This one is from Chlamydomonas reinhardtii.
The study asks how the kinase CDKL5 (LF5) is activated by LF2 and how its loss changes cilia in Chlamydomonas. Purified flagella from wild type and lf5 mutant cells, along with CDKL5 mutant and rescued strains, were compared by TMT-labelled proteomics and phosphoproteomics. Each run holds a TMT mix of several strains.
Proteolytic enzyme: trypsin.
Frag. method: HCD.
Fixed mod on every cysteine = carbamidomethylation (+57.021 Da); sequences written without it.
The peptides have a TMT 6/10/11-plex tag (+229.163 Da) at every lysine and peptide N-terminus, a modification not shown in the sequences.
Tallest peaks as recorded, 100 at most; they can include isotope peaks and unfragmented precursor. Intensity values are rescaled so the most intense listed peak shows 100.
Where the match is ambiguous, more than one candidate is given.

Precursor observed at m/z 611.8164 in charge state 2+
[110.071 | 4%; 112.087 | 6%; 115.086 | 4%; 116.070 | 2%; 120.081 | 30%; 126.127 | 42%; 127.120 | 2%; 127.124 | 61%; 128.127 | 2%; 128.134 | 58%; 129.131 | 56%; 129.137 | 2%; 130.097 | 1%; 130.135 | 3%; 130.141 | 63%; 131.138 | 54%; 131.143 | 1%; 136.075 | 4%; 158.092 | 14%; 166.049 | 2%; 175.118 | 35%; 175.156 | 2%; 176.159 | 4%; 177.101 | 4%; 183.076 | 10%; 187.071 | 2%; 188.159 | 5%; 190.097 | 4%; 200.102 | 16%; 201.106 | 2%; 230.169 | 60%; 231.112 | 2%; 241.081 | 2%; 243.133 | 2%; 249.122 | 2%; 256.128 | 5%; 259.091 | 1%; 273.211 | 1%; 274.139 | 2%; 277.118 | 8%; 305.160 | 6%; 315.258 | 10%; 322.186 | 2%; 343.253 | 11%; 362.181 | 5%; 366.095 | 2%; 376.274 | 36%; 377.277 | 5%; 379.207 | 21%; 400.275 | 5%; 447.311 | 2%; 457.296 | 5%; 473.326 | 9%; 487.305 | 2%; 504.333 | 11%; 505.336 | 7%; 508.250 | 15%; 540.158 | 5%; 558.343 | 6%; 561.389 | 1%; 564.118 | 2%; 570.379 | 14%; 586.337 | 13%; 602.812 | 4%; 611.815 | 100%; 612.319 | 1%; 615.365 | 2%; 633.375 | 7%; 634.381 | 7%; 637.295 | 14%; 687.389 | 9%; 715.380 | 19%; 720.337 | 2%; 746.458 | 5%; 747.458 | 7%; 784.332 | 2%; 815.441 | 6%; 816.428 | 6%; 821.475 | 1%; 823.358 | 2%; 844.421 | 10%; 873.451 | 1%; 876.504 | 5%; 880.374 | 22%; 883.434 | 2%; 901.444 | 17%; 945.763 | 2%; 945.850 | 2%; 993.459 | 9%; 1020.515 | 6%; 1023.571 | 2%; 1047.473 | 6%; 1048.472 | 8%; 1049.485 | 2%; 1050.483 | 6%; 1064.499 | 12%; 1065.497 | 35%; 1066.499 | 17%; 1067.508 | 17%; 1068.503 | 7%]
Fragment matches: precursor 2+ at 611.815; reporter at 130.141; reporter at 127.124; whole tag at 230.169; reporter at 128.134; reporter at 129.131; reporter at 131.138; reporter at 126.127; y(1) at 175.118; Imm-F at 120.081; y(8) at 880.374; y(3) at 379.207; b(5) at 715.380; b(7) at 901.444; y(4) at 508.250; y(5) at 637.295; y(1)-NH3 at 158.092; b(4) at 586.337; b(1) at 343.253; b(6) at 844.421; a(1) at 315.258; a(5) at 687.389; a(4) at 558.343; y(2)-NH3 at 305.160; a(6) at 816.428; Imm-R-NH3 at 112.087; y(3)-NH3 at 362.181; b(3) at 457.296; b(2) at 400.275; precursor-H2O 2+ at 602.812; reporter at 130.135; reporter at 129.137; reporter at 127.120; y(2) at 322.186; reporter at 128.127; y(7) at 823.358; b(7)-H2O at 883.434; a(7) at 873.451; reporter at 131.143; precursor 2+ isotope at 612.319
Proposed sequence: LGGEEEGFR
Probability: 0.99
Mods: only the fixed ones | Monoisotopic mass: 1221.6193 Da | Share of listed intensity explained: 69% | Cleavages seen: 8 of 8 | Observed mass: 1221.618 Da | Order taken from the database: none